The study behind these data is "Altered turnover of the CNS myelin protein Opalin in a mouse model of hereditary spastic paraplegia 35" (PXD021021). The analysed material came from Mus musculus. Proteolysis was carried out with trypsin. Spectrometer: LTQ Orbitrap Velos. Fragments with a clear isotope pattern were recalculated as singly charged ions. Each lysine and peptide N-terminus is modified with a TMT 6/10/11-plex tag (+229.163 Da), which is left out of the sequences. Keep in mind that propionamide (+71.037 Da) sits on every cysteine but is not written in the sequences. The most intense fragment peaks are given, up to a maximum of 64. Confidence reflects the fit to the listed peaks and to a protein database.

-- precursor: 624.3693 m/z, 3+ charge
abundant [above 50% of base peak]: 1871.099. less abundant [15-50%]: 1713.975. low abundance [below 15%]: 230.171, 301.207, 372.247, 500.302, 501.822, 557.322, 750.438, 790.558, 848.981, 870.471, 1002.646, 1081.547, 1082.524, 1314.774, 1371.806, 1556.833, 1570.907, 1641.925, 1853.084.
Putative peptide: AAQGPAGSPDKGK
Match confidence: almost certain, 99%
Modifications: only the fixed ones
Error: -1.1 ppm
Intensity explained: 78%
Backbone bonds with an ion: 6 of 12
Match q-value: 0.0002
Protein's organism: Mus musculus
Neutral mass: 1870.086 Da
Residues the ladder does not order: P5-S8, P9-D10, K11-K13
Explained peaks: 230.171 -> intact tag | 301.207 -> b1 | 372.247 -> b2 | 500.302 -> b3 | 501.822 -> y5^2+ | 557.322 -> b4 | 750.438 -> y11^2+ | 790.558 -> y3 | 1002.646 -> y5 | 1081.547 -> b10 | 1314.774 -> y9 | 1371.806 -> y10 | 1570.907 -> y12 | 1871.099 -> parent